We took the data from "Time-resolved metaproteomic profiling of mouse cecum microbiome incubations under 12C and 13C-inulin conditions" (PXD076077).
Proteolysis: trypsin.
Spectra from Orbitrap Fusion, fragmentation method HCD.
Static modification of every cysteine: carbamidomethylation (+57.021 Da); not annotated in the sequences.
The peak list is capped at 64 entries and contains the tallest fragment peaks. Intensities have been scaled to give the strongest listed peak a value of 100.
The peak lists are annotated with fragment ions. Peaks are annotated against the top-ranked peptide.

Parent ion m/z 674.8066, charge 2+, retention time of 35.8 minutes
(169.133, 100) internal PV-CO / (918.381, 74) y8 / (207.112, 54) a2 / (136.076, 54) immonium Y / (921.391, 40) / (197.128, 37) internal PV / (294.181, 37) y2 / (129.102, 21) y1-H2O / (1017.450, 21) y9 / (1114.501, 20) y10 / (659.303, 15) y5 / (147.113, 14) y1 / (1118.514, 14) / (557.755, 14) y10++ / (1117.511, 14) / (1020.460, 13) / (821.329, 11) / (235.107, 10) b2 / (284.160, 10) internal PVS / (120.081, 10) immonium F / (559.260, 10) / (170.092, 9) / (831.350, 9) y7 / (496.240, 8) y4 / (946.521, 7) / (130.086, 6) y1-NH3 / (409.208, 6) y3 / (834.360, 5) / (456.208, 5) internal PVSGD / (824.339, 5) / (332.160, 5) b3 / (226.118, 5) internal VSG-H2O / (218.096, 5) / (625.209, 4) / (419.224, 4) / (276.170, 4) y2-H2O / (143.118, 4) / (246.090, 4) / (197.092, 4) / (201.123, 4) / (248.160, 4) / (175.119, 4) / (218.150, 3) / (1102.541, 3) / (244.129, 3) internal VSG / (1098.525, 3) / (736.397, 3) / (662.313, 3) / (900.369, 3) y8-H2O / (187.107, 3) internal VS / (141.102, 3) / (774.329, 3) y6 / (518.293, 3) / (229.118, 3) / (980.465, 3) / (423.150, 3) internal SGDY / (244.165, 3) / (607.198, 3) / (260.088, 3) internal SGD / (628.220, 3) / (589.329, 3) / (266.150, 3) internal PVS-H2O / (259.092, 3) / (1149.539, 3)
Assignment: AYPVSGDYSDFK
How sure: almost certain, 99%
Modified residues: none; Error: +0.3 ppm; Cleavages seen: 10 of 11; Neutral mass: 1347.599 Da; Order not fixed by the main ion series: A1-Y2